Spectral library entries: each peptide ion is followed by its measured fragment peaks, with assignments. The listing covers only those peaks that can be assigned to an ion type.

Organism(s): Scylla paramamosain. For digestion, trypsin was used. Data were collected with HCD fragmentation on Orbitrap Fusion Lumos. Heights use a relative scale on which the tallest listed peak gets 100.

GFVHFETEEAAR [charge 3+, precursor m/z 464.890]
102.055 20 immonium E
110.071 95 immonium H
120.081 93 immonium F
158.092 27 y(1)-NH3
175.119 100 y(1)
177.102 35 a(2)
229.130 17 y(2)-NH3
237.135 28 internal-VH
246.156 38 y(2)
285.135 16 internal-HF
317.193 33 y(3)
384.203 13 internal-FVH
441.224 12 b(4)
446.236 41 y(4)
575.278 16 y(5)
952.437 16 y(8)
Match confidence: secure, 99%

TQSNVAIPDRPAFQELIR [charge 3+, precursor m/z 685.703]
102.055 17 immonium E
120.081 64 immonium F
158.092 17 y(1)-NH3
171.113 14 internal-VA
175.119 100 y(1)
202.082 39 internal-SN
212.103 20 b(2)-H2O
213.087 20 b(2)-NH3
230.114 49 b(2)
301.151 39 internal-SNV
369.188 22 internal-PDR
372.189 18 internal-SNVA
401.287 20 y(3)
565.327 52 y(9)(2+)
662.854 15 y(11)-NH3(2+)
671.367 60 y(11)(2+)
727.909 21 y(12)(2+)
763.427 61 y(13)(2+)
812.962 15 y(14)(2+)
913.501 53 y(16)(2+)
956.518 17 y(8)-NH3
973.546 88 y(8)
1324.701 55 y(11)-NH3
Match confidence: secure, 99%

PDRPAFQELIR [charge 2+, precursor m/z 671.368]
112.087 10 immonium R-NH3
158.093 8 y(1)-NH3
169.097 8 internal-PA
175.119 49 y(1)
185.092 8 a(2)
213.087 10 b(2)
271.177 9 y(2)-NH3
316.166 6 internal-PAF
341.194 8 a(3)
352.162 15 b(3)-NH3
369.189 24 b(3)
401.288 16 y(3)
406.707 11 b(7)(2+)
444.225 8 internal-PAFQ
471.228 11 b(8)(2+)
556.815 13 y(9)-NH3(2+)
565.328 37 y(9)(2+)
573.268 11 internal-PAFQE
658.390 7 y(5)
684.348 14 b(6)
686.352 8 internal-PAFQEL
805.459 16 y(6)
812.407 13 b(7)
876.496 18 y(7)
913.455 24 a(8)
941.450 44 b(8)
956.523 6 y(8)-NH3
973.548 100 y(8)
1026.540 15 a(9)
1054.535 14 b(9)
1112.625 8 y(9)-NH3
1227.652 14 y(10)-NH3
Match confidence: secure, 99%